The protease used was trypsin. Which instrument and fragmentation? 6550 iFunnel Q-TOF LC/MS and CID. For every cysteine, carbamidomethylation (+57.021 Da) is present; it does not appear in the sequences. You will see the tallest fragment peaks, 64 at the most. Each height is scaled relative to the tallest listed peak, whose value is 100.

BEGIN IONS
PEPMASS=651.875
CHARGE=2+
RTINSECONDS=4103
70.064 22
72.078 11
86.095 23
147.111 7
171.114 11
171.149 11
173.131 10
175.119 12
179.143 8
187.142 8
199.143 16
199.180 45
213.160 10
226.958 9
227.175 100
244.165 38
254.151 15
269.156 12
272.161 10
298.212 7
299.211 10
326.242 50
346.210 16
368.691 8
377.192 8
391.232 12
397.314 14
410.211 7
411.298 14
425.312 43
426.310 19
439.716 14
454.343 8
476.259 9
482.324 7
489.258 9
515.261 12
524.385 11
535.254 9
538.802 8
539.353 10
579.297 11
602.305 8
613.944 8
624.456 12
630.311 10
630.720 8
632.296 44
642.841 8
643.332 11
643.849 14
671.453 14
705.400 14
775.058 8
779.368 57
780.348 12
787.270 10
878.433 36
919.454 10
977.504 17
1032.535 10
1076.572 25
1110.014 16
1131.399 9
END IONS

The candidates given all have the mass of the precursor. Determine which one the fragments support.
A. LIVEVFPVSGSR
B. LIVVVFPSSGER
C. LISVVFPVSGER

B, peptide LIVVVFPSSGER.

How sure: 99%
Ion assignments: {"70.064": "P immonium", "72.078": "V immonium", "86.095": "L/I immonium", "171.149": "int VV-CO", "175.119": "y1", "199.143": "int VV", "199.180": "a2", "213.160": "int IV", "227.175": "b2", "298.212": "int VVV", "326.242": "b3", "346.210": "int VVF", "397.314": "a4", "411.298": "int IVVV", "425.312": "b4", "439.716": "y8 2+", "489.258": "y9 2+", "524.385": "b5", "535.254": "y5", "632.296": "y6", "671.453": "b6", "779.368": "y7", "878.433": "y8", "977.504": "y9", "1076.572": "y10"}